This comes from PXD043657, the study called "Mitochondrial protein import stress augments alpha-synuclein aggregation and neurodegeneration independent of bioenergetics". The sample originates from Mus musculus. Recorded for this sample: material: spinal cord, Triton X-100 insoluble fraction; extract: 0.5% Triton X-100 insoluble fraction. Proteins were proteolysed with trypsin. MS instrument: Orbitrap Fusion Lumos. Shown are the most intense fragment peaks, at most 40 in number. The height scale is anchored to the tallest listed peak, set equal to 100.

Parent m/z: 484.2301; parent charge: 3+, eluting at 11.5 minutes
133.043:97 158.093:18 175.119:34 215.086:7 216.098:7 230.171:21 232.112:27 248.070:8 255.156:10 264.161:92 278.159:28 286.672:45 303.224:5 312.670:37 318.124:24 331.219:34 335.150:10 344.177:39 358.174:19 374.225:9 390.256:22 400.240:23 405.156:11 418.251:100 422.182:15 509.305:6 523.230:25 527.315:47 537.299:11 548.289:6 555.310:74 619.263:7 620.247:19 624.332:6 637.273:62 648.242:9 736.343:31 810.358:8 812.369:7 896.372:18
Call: (tmt)-TSHC(cam)VNTSC(cam)R
Confidence in the match: 99%
Mods: a TMT 6/10/11-plex tag on the N-terminus, carbamidomethylation on C4 and carbamidomethylation on C9
Chemical formula: C53[13C]4H96N19[15N]O20S2
Theoretical neutral mass: 1449.6656 Da
Precursor mass error: +2.0 ppm
Cleavages seen: 9 of 9
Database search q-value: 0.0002
Organism: Mus musculus
Cleavage: one end was not made by the enzyme
Marked peaks: 175.12 [y1+], 335.15 [y2+], 422.18 [y3+], 523.23 [y4+], 637.27 [y5+], 736.34 [y6+], 896.37 [y7+], 331.22 [b1+], 418.25 [b2+], 555.31 [b3+], 278.16 [b3++], 358.17 [b4++], 158.09 [y1-NH3+], 318.12 [y2-NH3+], 405.16 [y3-NH3+], 619.26 [y5-H2O+], 620.25 [y5-NH3+], 400.24 [b2-H2O+], 537.30 [b3-H2O+], 303.22 [a1+], 390.26 [a2+], 527.32 [a3+], 216.10 [NT internal], 248.07 [SC(cam) internal], 133.04 [immonium C(cam)], 230.17 [tag ion]